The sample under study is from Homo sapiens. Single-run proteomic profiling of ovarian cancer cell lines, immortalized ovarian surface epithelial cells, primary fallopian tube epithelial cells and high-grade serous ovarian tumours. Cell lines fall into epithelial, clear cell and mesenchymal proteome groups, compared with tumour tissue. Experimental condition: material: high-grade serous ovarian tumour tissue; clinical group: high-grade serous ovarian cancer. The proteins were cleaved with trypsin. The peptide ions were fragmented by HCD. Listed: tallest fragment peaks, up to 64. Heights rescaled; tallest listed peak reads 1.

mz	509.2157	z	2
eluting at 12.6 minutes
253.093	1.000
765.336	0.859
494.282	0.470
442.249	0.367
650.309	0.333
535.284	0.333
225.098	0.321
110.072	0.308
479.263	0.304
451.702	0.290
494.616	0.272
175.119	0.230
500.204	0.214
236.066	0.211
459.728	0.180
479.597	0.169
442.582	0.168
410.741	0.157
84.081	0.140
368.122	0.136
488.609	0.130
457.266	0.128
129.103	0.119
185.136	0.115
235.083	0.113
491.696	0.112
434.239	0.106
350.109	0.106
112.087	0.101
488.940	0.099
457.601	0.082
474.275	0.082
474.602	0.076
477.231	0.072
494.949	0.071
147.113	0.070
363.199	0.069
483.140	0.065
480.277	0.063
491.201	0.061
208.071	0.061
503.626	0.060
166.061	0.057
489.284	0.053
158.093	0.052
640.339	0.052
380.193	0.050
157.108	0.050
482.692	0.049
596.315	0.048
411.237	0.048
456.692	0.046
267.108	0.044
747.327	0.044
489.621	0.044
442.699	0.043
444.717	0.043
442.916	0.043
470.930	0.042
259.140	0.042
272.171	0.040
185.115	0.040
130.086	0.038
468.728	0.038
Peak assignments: 110.072 (imm. H), 112.087 (imm. R-17), 157.108 (y1-18), 158.093 (y1-17), 175.119 (y1), 225.098 (a2), 235.083 (b2-18), 253.093 (b2), 259.140 (y2-17), 350.109 (b3-18), 363.199 (y3), 368.122 (b3), 434.239 (y4), 442.699 (y8-18^2), 451.702 (y8^2), 535.284 (y5), 650.309 (y6), 747.327 (y7-18), 765.336 (y7)
Peptide call: DHDDTASTR
Chance of being right: 99%
Modifications: none
Calculated monoisotopic mass: 1016.4159 Da
Bonds covered: 7 of 8
Protein match: Homeobox protein Meis1 (MEIS1, O00470)
Organism: Homo sapiens
Precursor neutral mass: 1016.417 Da